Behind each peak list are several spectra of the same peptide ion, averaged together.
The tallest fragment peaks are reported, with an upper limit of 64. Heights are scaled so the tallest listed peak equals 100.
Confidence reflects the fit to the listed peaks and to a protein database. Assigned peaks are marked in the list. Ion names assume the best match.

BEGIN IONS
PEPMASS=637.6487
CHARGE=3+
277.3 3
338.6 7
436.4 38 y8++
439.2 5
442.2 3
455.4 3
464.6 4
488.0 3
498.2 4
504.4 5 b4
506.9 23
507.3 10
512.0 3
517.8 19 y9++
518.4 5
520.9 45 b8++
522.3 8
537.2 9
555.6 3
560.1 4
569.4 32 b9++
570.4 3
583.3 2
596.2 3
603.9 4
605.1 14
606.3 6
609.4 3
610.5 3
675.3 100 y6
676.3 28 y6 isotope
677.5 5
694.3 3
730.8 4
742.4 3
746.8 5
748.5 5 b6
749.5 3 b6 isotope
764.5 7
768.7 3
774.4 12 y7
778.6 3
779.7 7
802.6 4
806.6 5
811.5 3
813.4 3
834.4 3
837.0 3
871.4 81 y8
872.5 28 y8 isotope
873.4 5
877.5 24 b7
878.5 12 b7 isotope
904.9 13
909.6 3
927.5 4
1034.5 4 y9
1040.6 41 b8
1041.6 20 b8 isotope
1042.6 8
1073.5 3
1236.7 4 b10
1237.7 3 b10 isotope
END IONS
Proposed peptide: ALRYLMEYPVPNDDSK (90%)
PTMs: none | Cleavages seen: 6 of 15 | Protein's organism: Schizosaccharomyces pombe | Residues the ladder does not order: A1-Y4, L5-M6, P11-K16

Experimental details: Taxonomy: Schizosaccharomyces pombe. Method used for fragmentation: CID. MS2 resolution: low (0.5 m/z tolerance).